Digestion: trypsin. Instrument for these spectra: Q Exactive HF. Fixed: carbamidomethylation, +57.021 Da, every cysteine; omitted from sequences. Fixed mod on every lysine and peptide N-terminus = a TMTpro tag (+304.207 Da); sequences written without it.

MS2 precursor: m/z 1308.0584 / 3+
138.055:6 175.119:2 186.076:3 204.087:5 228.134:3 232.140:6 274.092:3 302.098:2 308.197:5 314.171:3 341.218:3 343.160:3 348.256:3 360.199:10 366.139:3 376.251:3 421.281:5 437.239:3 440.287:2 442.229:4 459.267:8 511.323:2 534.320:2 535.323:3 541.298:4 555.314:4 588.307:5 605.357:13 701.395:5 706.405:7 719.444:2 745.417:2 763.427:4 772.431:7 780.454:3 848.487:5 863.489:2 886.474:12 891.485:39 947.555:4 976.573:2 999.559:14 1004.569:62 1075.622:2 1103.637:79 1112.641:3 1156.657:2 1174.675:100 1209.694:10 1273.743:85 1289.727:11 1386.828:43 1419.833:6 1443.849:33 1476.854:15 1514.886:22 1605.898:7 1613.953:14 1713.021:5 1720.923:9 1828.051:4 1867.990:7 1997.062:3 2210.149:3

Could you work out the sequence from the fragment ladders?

With a charge of 3+, the precursor at m/z 1308.0584 amounts to 3921.153 Da as a neutral molecule.

y ions read from the C-terminal end; the starting point is water plus a proton (19.018):
y1 175.119: +156.101 = R
y2 232.140: +57.021 = G
y3 360.199: +128.059 = Q
y4 459.267: +99.068 = V
y5 588.307: +129.040 = E
y6 701.395: +113.088 = L/I
y7 772.431: +71.036 = A
y8 886.474: +114.043 = N
y9 999.559: +113.085 = L/I
y10 1112.641: +113.082 = L/I
y11 1209.694: +97.053 = P
y13 1419.833: +210.139 = a gap (could be L/I + P, in either order)
y14 1476.854: +57.021 = G
y15 1605.898: +129.044 = E
y16 1720.923: +115.025 = D
y17 1867.990: +147.067 = F
y ion 2210.149: +342.159 = an unread stretch
The last y ion falls 1712.01 short of MH+, which corresponds to an unread stretch

With a proton (1.007) as the starting point, the b ladder from the N-terminus reads:
b1 376.251: +375.244 = A with the terminal +304.21
b3 534.320: +158.069 = a gap (could be A + S, or G + T, in either order)
b4 605.357: +71.037 = A
b5 706.405: +101.048 = T
b6 763.427: +57.022 = G
b7 891.485: +128.058 = Q
b8 1004.569: +113.084 = L/I
b9 1103.637: +99.068 = V
b10 1174.675: +71.038 = A
b11 1273.743: +99.068 = V
b12 1386.828: +113.085 = L/I
b13 1443.849: +57.021 = G
b14 1514.886: +71.037 = A
b15 1613.953: +99.067 = V
b16 1713.021: +99.068 = V
b17 1828.051: +115.030 = D

Across the two ladders, b 1828.051 to the complement of y 1867.990: 227.13 = a gap (could be A + R, or L/I + N, or Q + V, in either order)

Putting the steps together: A[158.069]ATGQLVAVLGAVVD[227.13]FDEG[210.139]PLLNALEVQGR. This is not a full sequence. Read L as L or I.

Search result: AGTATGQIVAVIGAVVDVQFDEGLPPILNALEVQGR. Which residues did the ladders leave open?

158.069 = GT (calculated 158.069)
227.13 = VQ (calculated 227.127)
210.139 = LP (calculated 210.137)
The whole peptide comes to 3921.154 Da, against 3921.153 measured.

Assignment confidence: 99%
Assigned peaks: b10 at 1174.675; b11 at 1273.743; b9 at 1103.637; b8 at 1004.569; b12 at 1386.828; b7 at 891.485; b13 at 1443.849; b14 at 1514.886; y14 at 1476.854; y9 at 999.559; b15 at 1613.953; b4 at 605.357; y8 at 886.474; y12-NH3 at 1289.727; y11 at 1209.694; y3 at 360.199; y16 at 1720.923; y4 at 459.267; y15 at 1605.898; b5 at 706.405; y7 at 772.431; y17 at 1867.990; y13 at 1419.833; y2 at 232.140; internal LPPI at 421.281; y6 at 701.395; internal LPP at 308.197; b16 at 1713.021; y5 at 588.307; b17 at 1828.051; internal VDVQ at 442.229; b6 at 763.427; internal VQ at 228.134; internal DVQ at 343.160; a1 at 348.256; b1 at 376.251; internal PPILN at 535.323; internal VVD at 314.171; internal QIV at 341.218; y10 at 1112.641; y20 at 2210.149; internal DEG at 302.098; y1 at 175.119; a7 at 863.489; b10-H2O at 1156.657; b6-H2O at 745.417; a8 at 976.573; b3 at 534.320